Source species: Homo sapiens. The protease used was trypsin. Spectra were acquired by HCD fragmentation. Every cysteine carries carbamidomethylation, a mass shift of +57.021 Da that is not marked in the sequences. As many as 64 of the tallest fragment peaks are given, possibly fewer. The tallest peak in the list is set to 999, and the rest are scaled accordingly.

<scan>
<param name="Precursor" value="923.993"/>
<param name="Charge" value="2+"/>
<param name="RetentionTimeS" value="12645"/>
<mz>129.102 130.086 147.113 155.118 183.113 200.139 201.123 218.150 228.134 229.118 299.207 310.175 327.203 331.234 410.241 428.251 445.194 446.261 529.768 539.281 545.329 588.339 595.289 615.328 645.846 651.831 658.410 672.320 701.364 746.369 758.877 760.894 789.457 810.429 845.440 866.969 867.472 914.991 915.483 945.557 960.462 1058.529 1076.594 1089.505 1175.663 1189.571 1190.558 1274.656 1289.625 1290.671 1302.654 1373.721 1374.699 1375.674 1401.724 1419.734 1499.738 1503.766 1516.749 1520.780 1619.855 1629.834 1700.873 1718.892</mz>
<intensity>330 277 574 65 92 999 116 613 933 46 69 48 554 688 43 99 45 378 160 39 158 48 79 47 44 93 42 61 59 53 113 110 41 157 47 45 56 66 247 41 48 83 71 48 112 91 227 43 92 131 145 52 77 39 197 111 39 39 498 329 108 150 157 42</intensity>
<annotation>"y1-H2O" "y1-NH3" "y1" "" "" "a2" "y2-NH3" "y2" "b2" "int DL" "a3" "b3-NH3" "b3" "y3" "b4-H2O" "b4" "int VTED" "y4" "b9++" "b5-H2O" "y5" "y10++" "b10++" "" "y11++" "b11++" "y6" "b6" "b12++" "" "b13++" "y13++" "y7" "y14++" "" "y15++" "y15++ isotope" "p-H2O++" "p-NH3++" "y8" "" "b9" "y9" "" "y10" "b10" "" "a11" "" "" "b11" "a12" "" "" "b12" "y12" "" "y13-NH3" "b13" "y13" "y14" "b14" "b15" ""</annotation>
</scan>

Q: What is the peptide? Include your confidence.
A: NLVTEDVMRMLVDLAK - 99%

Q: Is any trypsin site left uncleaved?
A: 1; cleavage was missed after R9.

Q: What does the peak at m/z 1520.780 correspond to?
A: At m/z 1520.780 the ion is y13, which denotes the last 13 residues (TEDVMRMLVDLAK), charge 1+.

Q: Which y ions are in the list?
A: y1, y2, y3, y4, y5, y6, y7, y8, y9, y10, y11, y12, y13, y14 and y15.

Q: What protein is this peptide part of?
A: Glucose-6-phosphate isomerase (GPI, P06744), residues 58 to 73.